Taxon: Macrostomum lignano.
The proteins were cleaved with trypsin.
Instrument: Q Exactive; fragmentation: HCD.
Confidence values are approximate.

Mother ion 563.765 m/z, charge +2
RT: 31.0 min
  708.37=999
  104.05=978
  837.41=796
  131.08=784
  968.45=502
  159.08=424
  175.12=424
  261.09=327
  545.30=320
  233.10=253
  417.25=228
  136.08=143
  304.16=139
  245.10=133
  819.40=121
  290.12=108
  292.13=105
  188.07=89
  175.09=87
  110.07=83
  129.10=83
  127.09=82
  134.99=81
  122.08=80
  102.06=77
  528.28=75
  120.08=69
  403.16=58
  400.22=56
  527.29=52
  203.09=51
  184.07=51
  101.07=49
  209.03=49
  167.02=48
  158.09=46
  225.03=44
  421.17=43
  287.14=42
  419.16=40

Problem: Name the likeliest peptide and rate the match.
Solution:
1. SAMEYQLER	99%

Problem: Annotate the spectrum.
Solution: y1 = 175.12, y2 = 304.16, y3 = 417.25, y4 = 545.30, y5 = 708.37, y6 = 837.41, y7 = 968.45, b2 = 159.08, b3 = 290.12, b4 = 419.16, y1-NH3 = 158.09, y2-NH3 = 287.14, y3-NH3 = 400.22, y4-H2O = 527.29, y4-NH3 = 528.28, y6-H2O = 819.40, a2 = 131.08, int(AM-CO) = 175.09, int(AM) = 203.09, int(ME-CO) = 233.10, int(ME) = 261.09, int(YQ) = 292.13, int(EYQ-H2O) = 403.16, int(EYQ) = 421.17, immonium Q = 101.07, immonium E = 102.06, immonium M = 104.05, immonium Y = 136.08